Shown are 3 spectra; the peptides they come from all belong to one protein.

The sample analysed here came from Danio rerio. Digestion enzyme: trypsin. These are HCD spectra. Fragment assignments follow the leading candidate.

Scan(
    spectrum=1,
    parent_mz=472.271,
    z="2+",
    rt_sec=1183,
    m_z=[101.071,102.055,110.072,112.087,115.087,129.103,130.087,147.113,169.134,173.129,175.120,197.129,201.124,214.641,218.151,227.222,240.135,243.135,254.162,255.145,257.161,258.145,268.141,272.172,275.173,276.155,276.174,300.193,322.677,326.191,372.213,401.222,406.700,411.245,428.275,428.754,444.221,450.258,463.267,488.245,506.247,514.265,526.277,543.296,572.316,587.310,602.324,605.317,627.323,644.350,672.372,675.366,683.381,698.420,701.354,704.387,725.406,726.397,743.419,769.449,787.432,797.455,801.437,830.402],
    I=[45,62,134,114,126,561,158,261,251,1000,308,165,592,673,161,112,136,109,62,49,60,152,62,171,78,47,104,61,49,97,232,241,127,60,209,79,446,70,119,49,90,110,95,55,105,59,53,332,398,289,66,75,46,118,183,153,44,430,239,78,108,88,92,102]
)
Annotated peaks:
175.120 y(1)
272.172 y(2)
428.275 y(3)
644.350 y(5)
322.677 y(5)++
743.419 y(6)
372.213 y(6)++
428.754 y(7)++
201.124 b(2)
300.193 b(3)
672.372 b(6)
254.162 y(2)-H2O
255.145 y(2)-NH3
411.245 y(3)-NH3
526.277 y(4)-NH3
627.323 y(5)-NH3
725.406 y(6)-H2O
726.397 y(6)-NH3
173.129 a(2)
463.267 p-H2O++
112.087 Imm-R-NH3
Peptide call: SLVTDRPR (0.99)

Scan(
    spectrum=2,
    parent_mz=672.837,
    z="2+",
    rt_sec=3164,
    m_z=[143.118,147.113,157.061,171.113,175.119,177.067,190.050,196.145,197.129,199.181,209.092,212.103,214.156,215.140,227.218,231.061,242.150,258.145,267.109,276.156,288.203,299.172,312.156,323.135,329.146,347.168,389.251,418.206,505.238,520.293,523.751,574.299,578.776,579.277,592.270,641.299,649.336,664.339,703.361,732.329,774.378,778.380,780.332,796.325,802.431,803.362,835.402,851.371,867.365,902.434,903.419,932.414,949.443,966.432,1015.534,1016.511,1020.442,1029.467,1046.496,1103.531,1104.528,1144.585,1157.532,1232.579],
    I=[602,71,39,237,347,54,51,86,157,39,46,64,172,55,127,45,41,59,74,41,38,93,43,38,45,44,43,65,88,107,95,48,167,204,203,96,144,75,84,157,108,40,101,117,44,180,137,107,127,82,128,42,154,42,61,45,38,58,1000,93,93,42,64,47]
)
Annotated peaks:
175.119 y(1)
288.203 y(2)
389.251 y(3)
520.293 y(4)
649.336 y(5)
778.380 y(6)
835.402 y(7)
418.206 y(7)++
949.443 y(8)
1046.496 y(9)
523.751 y(9)++
171.113 b(2)
299.172 b(3)
932.414 y(8)-NH3
1029.467 y(9)-NH3
1157.532 y(10)-NH3
578.776 y(10)-H2O++
143.118 a(2)
197.129 int. TL-H2O
212.103 int. PN
214.156 int. IQ-CO
215.140 int. TL
242.150 int. IQ
579.277 y(10)-H2O++ isotope
Peptide call: GIQPNGEEMTLR (0.99)

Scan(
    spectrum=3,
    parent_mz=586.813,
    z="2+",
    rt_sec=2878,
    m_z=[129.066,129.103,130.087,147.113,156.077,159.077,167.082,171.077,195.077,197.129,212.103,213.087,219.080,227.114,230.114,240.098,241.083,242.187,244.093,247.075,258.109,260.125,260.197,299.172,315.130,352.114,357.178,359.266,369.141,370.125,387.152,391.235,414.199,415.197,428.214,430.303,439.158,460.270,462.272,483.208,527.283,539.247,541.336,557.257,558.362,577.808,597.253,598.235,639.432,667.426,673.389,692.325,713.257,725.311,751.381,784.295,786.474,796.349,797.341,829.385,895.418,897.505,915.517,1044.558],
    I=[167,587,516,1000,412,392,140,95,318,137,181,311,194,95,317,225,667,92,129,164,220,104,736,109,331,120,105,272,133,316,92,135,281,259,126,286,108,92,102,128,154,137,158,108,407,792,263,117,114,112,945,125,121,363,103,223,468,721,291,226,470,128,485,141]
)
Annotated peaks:
147.113 y(1)
260.197 y(2)
359.266 y(3)
430.303 y(4)
558.362 y(5)
673.389 y(6)
786.474 y(7)
915.517 y(8)
1044.558 y(9)
258.109 b(2)
387.152 b(3)
129.103 y(1)-H2O
130.087 y(1)-NH3
242.187 y(2)-H2O
541.336 y(5)-NH3
897.505 y(8)-H2O
240.098 b(2)-H2O
241.083 b(2)-NH3
369.141 b(3)-H2O
370.125 b(3)-NH3
483.208 b(4)-NH3
597.253 b(5)-H2O
598.235 b(5)-NH3
725.311 b(6)-H2O
796.349 b(7)-H2O
797.341 b(7)-NH3
895.418 b(8)-H2O
230.114 a(2)
577.808 p-H2O++
244.093 int. DQ
299.172 int. QAV
315.130 int. DQA
357.178 int. LDQ
414.199 int. DQAV
428.214 int. LDQA
Peptide call: QEELDQAVIK (0.99)
Looks chimeric with: DMVHDDAPFK, charge 2, m/z 587.76; its peaks: b(2) 247.075, y(3) 391.235, y(4) 462.272, y(6) 692.325, b(6) 713.257, b(7) 784.295, y(7) 829.385

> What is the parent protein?
E1 ubiquitin-activating enzyme (uba1, A0A8M2B975).

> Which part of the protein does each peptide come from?
QEELDQAVIK (375-384), SLVTDRPR (694-701), GIQPNGEEMTLR (962-973).

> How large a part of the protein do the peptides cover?
30 out of 1058 residues (3%).